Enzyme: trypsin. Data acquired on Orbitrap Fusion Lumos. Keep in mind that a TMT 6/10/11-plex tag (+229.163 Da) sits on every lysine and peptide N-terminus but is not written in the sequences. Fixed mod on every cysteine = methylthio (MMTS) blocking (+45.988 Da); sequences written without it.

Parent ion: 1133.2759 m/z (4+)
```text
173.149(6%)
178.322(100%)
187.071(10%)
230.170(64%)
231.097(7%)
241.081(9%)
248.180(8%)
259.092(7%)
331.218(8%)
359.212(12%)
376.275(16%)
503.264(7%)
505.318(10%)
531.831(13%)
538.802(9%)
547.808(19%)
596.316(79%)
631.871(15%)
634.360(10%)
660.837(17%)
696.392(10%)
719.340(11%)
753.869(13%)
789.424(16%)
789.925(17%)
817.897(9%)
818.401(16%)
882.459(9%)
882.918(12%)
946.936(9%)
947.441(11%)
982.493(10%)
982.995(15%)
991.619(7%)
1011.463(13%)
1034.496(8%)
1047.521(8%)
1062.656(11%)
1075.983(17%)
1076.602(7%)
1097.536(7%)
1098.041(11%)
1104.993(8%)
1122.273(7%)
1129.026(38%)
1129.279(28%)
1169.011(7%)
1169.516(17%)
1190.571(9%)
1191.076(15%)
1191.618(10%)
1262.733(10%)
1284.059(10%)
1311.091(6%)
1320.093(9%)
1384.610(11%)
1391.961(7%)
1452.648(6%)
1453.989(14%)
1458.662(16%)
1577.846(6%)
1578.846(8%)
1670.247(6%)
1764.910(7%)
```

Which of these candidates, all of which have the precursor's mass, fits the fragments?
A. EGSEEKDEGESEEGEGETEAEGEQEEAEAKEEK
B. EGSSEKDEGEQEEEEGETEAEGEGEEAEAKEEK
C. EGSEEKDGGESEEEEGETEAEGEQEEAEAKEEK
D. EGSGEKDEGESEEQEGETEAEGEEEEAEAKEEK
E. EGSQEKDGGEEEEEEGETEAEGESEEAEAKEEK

Chosen: B (EGSSEKDEGEQEEEEGETEAEGEGEEAEAKEEK).

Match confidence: 99%
Peak annotations:
  596.316 b7 2+
  230.170 tag ion
  1129.026 parent-NH3 4+
  1129.279 parent-NH3 4+ iso1
  660.837 b8 2+
  789.925 y10 2+ iso1
  1169.516 b17 2+ iso1
  1075.983 b15 2+
  818.401 b11 2+ iso1
  789.424 y10 2+
  376.275 y1
  631.871 y7 2+
  1191.076 y18 2+ iso1
  982.995 y14 2+ iso1
  753.869 b10 2+
  1011.463 b14 2+
  531.831 y5 2+
  359.212 b1
  947.441 b13 2+ iso1
  1062.656 y5
  1098.041 y16 2+ iso1
  719.340 b5
  982.493 y14 2+
  187.071 int(EG)
  505.318 y2
  1191.618 b7
  1284.059 b19 2+
  696.392 y8 2+
  1262.733 y7
  634.360 y3
  1190.571 y18 2+
  817.897 b11 2+
  882.459 y12 2+
  241.081 int(EE-H2O)
  538.802 b6 2+
  946.936 b13 2+
  331.218 a1
  1578.846 y10 iso1
  259.092 int(EE)
  231.097 int(ET)
  503.264 b3
  1076.602 b6
  1097.536 y16 2+
  1169.011 b17 2+
  991.619 y4
  1577.846 y10
  1670.247 y26 2+